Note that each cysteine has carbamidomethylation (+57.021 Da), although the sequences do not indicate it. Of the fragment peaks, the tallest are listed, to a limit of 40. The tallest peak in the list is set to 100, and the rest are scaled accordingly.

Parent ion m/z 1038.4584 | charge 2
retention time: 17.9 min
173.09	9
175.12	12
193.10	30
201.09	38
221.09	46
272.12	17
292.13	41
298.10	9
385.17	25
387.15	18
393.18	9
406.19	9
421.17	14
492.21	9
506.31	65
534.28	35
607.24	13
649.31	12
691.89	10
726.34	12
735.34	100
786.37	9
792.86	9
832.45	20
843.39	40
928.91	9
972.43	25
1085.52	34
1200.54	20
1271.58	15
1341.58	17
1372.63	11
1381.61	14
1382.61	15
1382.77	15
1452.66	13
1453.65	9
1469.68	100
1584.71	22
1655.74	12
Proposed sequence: GYAEADPTADIEGHDACRK, very high
Modified residues: only the fixed ones
Monoisotopic mass: 2074.9014 Da
Cleavages seen: 14 of 18
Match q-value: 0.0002
From protein: Homoserine dehydrogenase (Cthe_1376, A3DF79)
Residues: 182-200
Taxon: Acetivibrio thermocellus
Residues the ladder does not order: G1-Y2, A16-K19
Peaks accounted for:
173.09	9 "int TA"
175.12	12 "none"
193.10	30 "a2"
201.09	38 "int AE"
221.09	46 "b2"
272.12	17 "int AEA"
292.13	41 "b3"
298.10	9 "none"
385.17	25 "int ADPT"
387.15	18 "int AEAD"
393.18	9 "a4"
406.19	9 "none"
421.17	14 "b4"
492.21	9 "b5"
506.31	65 "none"
534.28	35 "y4"
607.24	13 "b6"
649.31	12 "y5"
691.89	10 "none"
726.34	12 "y13-H2O²⁺"
735.34	100 "y13²⁺"
786.37	9 "y6"
792.86	9 "y14²⁺"
832.45	20 "none"
843.39	40 "y7"
928.91	9 "none"
972.43	25 "y8"
1085.52	34 "y9"
1200.54	20 "y10"
1271.58	15 "y11"
1341.58	17 "none"
1372.63	11 "y12"
1381.61	14 "none"
1382.61	15 "none"
1382.77	15 "none"
1452.66	13 "y13-NH3"
1453.65	9 "none"
1469.68	100 "y13"
1584.71	22 "y14"
1655.74	12 "y15"

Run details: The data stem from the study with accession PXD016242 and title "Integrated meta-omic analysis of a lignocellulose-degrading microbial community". Protease: trypsin. Measured on Q Exactive (HCD).